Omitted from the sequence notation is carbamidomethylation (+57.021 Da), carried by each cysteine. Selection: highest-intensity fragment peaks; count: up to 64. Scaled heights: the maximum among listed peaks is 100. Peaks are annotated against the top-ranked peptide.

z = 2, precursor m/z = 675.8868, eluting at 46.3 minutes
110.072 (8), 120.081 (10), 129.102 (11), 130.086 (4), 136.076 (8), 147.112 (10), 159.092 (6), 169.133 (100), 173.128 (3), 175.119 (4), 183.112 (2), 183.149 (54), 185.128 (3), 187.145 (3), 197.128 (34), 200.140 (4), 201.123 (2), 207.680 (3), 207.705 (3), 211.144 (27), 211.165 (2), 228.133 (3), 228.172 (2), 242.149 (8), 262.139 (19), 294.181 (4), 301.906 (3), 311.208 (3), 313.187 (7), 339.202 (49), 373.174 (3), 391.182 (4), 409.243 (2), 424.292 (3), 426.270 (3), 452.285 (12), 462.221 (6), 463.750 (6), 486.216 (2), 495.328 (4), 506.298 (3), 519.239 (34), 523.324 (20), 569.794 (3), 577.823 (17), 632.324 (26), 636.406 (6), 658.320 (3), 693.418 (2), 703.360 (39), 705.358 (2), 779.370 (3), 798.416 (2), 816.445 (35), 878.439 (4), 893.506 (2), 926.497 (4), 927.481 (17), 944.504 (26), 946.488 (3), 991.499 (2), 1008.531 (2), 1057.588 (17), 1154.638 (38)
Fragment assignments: [(147.112, "y1"), (262.139, "y2"), (391.182, "y3"), (462.221, "y4"), (519.239, "y5"), (632.324, "y6"), (703.360, "y7"), (816.445, "y8"), (944.504, "y9"), (1057.588, "y10"), (1154.638, "y11"), (577.823, "y11²⁺"), (197.128, "b2"), (294.181, "b3"), (129.102, "y1-H2O"), (130.086, "y1-NH3"), (373.174, "y3-H2O"), (926.497, "y9-H2O"), (927.481, "y9-NH3"), (463.750, "y9-H2O²⁺"), (169.133, "a2"), (183.149, "internal PL-CO"), (185.128, "internal LA"), (211.144, "internal PL"), (242.149, "internal LQ"), (313.187, "internal QLA"), (339.202, "internal PLQ"), (426.270, "internal LQLA"), (452.285, "internal PLQL"), (523.324, "internal PLQLA"), (636.406, "internal PLQLAI")]
Ranking:
* PVPLQLAIGAEDK (confidence 98%)
Mods: none | Elemental formula: C61H103N15O19 | Calculated mass: 1349.7555 Da | Error: +2.6 ppm | Bond coverage: 11 of 12 | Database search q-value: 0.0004 | Residues whose order the peaks leave open: P1-V2

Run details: Cleavage enzyme: trypsin. Fragmentation by HCD; spectra measured on Q Exactive.